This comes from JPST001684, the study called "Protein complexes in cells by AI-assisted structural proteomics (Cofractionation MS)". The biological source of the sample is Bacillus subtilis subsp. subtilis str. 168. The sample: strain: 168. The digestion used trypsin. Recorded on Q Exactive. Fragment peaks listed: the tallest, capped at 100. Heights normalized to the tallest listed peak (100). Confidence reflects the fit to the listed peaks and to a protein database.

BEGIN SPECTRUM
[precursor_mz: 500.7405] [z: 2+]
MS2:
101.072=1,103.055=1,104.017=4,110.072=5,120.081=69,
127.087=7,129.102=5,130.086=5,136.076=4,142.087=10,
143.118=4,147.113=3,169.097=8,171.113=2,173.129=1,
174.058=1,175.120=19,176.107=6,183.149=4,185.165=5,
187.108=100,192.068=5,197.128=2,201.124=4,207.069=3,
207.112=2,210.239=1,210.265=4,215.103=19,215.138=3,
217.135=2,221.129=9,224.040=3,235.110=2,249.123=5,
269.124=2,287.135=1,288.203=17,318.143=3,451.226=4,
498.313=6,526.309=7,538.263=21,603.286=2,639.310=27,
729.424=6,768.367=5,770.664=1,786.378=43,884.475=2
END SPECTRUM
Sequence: DVFTSFER
Posterior probability: 99%
Calculated monoisotopic mass: 999.4662 Da | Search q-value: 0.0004 | Protein's organism: Bacillus subtilis | Residues the ladder does not order: D1-V2, F6-E7
Ion assignments:
- 120.081: Imm-F
- 175.120: y1
- 187.108: a2
- 215.103: b2
- 221.129: int. FT-CO
- 249.123: int. FT
- 287.135: y2-NH3
- 451.226: y3
- 538.263: y4
- 639.310: y5
- 768.367: y6-H2O
- 786.378: y6